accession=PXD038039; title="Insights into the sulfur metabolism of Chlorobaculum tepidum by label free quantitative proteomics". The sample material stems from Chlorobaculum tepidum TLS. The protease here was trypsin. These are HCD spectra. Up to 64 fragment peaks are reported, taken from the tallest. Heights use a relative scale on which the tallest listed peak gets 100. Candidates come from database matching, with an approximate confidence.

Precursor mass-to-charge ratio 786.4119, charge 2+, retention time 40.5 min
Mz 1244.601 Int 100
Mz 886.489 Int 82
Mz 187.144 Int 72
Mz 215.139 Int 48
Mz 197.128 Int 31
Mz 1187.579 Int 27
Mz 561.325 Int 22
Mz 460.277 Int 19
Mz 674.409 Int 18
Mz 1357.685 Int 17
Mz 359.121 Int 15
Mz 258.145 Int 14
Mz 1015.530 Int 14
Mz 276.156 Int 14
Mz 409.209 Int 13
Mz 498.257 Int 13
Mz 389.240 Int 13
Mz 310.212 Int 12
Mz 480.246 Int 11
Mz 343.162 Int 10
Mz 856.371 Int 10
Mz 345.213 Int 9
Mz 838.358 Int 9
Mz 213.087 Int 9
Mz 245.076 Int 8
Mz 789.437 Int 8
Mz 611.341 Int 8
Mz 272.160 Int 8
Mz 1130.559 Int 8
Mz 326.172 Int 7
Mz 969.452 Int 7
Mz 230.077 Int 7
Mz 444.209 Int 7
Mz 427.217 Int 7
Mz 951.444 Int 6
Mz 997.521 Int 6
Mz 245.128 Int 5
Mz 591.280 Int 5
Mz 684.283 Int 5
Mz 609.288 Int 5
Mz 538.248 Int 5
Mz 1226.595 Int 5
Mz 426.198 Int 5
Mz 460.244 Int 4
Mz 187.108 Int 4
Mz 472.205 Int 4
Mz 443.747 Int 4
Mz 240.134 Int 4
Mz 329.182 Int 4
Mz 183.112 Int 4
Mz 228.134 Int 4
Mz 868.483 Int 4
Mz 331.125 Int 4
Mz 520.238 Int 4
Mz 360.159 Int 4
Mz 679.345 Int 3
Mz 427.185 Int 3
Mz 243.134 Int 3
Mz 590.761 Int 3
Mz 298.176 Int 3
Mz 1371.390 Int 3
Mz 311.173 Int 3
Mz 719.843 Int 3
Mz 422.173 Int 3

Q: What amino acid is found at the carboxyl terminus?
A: The residue is lysine (K).

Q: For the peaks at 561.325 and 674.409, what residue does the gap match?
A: Measured gap 113.084 versus residue mass 113.084: a match to leucine or isoleucine (L/I).

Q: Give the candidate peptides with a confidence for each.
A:
#1 ITIGGDEPDLTAIEK | 0.99

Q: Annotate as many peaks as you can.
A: 187.144 a2, 197.128 b2-H2O, 213.087 internal PD, 215.139 b2, 228.134 internal IGG, 230.077 internal GGD, 243.134 internal IE, 245.076 internal DE, 258.145 y2-H2O, 272.160 internal TIG, 276.156 y2, 310.212 b3-H2O, 326.172 internal PDL, 329.182 internal TIGG, 343.162 internal IGGD, 359.121 internal GGDE, 389.240 y3, 427.217 internal PDLT, 443.747 y8 2+, 460.277 y4, 498.257 internal PDLTA, 561.325 y5, 611.341 internal PDLTAI, 674.409 y6, 679.345 y13 2+, 789.437 y7, 868.483 y8-H2O, 886.489 y8, 997.521 y9-H2O, 1015.530 y9, 1130.559 y10, 1187.579 y11, 1226.595 y12-H2O, 1244.601 y12, 1357.685 y13

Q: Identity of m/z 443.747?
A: That peak, m/z 443.747, is y8 2+: the last 8 residues (PDLTAIEK), charge 2+.